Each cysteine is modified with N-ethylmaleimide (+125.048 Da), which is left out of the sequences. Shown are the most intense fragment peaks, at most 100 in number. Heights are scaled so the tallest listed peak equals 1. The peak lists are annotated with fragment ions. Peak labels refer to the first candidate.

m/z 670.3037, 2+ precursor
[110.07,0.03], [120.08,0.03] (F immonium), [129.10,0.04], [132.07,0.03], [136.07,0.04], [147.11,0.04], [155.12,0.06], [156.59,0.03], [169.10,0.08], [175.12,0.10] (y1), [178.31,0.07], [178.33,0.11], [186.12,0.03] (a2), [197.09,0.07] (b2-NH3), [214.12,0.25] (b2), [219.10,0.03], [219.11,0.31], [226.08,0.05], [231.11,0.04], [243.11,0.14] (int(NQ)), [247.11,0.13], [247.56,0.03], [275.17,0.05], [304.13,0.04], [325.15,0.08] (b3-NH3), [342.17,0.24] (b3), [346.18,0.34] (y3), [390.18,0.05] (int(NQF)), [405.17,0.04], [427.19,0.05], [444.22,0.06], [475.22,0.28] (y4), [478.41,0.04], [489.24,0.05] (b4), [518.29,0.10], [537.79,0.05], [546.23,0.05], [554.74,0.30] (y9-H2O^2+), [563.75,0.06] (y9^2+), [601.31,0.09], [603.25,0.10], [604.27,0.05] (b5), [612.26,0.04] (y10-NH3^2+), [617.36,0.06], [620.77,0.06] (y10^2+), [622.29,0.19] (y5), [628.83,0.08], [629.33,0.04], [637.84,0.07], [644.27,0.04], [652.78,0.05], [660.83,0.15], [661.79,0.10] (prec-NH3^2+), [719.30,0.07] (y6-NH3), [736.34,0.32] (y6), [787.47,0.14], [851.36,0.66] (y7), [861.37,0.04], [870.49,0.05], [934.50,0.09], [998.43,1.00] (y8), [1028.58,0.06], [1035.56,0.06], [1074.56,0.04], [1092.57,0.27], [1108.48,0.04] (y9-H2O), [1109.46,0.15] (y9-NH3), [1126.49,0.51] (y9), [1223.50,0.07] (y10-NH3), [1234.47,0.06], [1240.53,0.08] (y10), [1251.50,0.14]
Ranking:
1. VNQFDNFEGNR [99%]
Modified residues: none
Chemical formula: C57H82N18O20
Share of listed intensity explained: 62%
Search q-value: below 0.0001
Observed mass: 1338.593 Da
Termini: one end was not made by the enzyme
Stretches of unproven order: G9-N10

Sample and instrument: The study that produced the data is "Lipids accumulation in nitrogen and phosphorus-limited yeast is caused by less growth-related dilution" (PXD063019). Organisms in this study: Yarrowia lipolytica and Rhodotorula toruloides. Experimental condition: strain: IFO0880; material: cells; method: label-free data-dependent acquisition, Orbitrap Fusion Lumos. Protease used: trypsin. Fragmented by HCD.